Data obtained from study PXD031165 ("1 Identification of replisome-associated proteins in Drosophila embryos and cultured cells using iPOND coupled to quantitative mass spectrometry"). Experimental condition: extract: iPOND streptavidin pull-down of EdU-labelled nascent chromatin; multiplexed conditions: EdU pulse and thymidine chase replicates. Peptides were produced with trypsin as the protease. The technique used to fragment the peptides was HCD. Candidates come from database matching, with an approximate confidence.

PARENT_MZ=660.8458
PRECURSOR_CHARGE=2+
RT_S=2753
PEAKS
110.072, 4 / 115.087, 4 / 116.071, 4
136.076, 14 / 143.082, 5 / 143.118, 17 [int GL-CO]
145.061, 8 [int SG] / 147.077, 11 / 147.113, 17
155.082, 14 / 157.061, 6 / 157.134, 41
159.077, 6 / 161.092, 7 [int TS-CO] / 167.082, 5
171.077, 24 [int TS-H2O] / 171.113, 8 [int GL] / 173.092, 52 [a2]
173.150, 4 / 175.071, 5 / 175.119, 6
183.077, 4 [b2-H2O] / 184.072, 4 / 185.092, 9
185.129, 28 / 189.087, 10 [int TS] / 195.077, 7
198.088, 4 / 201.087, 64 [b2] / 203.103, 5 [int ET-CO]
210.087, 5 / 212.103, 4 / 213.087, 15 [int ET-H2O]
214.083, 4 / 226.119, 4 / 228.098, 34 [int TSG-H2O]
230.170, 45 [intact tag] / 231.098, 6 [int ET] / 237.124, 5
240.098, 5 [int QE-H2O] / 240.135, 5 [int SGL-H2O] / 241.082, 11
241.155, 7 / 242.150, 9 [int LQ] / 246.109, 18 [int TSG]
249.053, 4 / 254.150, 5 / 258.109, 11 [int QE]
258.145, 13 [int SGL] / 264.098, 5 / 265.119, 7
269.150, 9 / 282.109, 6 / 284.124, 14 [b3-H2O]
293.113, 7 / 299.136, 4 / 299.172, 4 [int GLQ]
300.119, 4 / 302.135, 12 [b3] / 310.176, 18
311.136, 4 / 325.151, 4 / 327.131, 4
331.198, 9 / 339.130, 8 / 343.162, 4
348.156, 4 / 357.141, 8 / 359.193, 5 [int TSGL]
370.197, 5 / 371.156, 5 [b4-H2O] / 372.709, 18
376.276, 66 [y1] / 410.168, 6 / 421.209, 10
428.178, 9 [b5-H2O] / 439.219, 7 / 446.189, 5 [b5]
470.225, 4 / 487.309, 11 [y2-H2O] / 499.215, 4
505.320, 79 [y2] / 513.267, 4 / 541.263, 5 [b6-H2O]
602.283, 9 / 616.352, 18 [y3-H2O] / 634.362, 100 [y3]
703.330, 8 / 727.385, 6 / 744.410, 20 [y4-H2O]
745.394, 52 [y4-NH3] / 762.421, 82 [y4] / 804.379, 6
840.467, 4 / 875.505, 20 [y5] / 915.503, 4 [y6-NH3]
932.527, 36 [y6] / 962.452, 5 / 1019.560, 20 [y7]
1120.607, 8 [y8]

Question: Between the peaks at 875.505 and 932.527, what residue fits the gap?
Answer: It works out to 57.022, which fits glycine (G) (residue mass 57.021).

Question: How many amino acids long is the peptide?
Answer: Residue count: 10.

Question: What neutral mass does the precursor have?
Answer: 1319.677 Da. Working: subtract the proton mass 1.00728 from the m/z, then multiply by 2.

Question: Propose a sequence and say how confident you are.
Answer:
1) AETSGLQEEK[+229.1629], high, 99%

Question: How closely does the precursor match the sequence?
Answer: Taking 660.8459 as the calculated m/z, the error equals -0.1 ppm.